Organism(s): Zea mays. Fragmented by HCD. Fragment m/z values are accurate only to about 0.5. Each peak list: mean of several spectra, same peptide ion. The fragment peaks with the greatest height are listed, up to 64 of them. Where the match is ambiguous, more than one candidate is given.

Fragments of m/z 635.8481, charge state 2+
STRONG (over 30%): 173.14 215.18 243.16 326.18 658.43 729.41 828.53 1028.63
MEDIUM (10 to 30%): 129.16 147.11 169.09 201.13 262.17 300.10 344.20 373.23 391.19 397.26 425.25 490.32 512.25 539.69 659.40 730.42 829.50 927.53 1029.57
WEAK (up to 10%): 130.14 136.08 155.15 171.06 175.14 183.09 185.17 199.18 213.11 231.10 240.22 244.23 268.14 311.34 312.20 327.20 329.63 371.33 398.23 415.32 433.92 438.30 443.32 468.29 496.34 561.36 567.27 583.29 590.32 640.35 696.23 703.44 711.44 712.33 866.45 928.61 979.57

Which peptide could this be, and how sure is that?
- LETVVAPAVEDK, probability 0.99

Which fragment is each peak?
mz,ion
147.11,y1
262.17,y2
391.19,y3
490.32,y4
561.36,y5
658.43,y6
729.41,y7
828.53,y8
927.53,y9
1028.63,y10
243.16,b2
344.20,b3
443.32,b4
129.16,y1-H2O
373.23,y3-H2O
640.35,y6-H2O
711.44,y7-H2O
326.18,b3-H2O
425.25,b4-H2O
215.18,a2
415.32,a4
659.40,y6 iso1
730.42,y7 iso1
829.50,y8 iso1
928.61,y9 iso1
1029.57,y10 iso1

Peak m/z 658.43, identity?
What appears at m/z 658.43 is y6, namely the last 6 residues (PAVEDK), charge 1+.

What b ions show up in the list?
b2, b3 and b4.

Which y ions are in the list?
y1, y2, y3, y4, y5, y6, y7, y8, y9 and y10.